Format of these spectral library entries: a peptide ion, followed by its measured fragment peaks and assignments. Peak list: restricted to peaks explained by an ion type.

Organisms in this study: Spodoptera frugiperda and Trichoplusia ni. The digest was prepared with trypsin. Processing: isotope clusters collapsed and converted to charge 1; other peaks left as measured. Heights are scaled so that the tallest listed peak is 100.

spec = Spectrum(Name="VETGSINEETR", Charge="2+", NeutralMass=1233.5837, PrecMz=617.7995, mz_array=[131.082,141.066,158.092,159.077,175.119,201.123,213.087,216.098,228.098,229.118,231.098,244.093,246.109,276.167,369.175,405.209,534.253,631.268,648.294,761.378,848.410,905.432,988.469,1006.480,1117.513,1135.523], intensity_array=[3.8,8.7,4.7,25.5,31.9,96.4,9.3,6.9,7.4,62.7,4.0,5.0,8.5,30.3,4.5,18.3,15.1,8.9,57.8,26.3,25.9,50.6,9.2,100.0,9.8,11.6], assignment=["int TG-CO","int TG-H2O","y1-NH3","int TG","y1","a2","int ET-H2O","int NE-CO","int TGS-H2O","b2","int ET","int NE","int TGS","y2","b4-H2O","y3","y4","y5-NH3","y5","y6","y7","y8","y9-H2O","y9","y10-H2O","y10"])
Certainty: 99%